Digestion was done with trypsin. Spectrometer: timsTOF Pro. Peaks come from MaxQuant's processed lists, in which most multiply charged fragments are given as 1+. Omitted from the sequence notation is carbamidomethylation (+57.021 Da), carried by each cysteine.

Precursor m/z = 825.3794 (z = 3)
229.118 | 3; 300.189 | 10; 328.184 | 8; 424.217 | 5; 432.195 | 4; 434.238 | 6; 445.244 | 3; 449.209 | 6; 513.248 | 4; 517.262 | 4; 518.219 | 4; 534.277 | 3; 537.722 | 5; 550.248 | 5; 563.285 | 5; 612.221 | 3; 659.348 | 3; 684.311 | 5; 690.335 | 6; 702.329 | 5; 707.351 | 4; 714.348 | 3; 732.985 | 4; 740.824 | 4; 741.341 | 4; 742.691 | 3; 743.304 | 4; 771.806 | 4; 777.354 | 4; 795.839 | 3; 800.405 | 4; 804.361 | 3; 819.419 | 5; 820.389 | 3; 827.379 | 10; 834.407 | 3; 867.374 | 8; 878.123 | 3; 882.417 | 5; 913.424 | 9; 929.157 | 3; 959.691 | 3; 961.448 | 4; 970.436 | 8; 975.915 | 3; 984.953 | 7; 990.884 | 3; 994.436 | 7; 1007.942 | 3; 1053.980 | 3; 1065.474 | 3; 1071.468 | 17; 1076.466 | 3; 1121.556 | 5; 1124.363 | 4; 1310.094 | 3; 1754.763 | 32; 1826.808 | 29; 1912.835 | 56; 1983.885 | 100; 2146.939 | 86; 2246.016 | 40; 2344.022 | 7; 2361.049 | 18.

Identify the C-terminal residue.
Arginine, i.e. R.

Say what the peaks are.
y4 (434.238), y6 +CL (707.351), y7 +C (867.374), y9 +GF (1071.468), y14++ (804.361), y15 +F (1754.763), y16++ +A (913.424), y17 +S (1912.835), y18 +A (1983.885), y19 +Y (2146.939), y20 +V (2246.016), y21 +D (2361.049), b2 +LD (229.118), b3 +V (328.184), b13++ (702.329), y6-NH3 (690.335), y14-NH3++ (795.839), y19-NH3++ (1065.474), y21-NH3 (2344.022), a3 (300.189)

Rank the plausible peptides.
LDVYASAFQGHDVGFCCLGTTR
Probability: 99%

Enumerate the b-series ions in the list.
b2, b3 and b13.

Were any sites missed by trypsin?
Zero missed sites.

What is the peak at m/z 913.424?
The peak at m/z 913.424 belongs to y16++, i.e. the last 16 residues (AFQGHDVGFCCLGTTR), charge 2+.

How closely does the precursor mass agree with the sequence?
From the calculated m/z, 825.3791, an error of +0.4 ppm follows.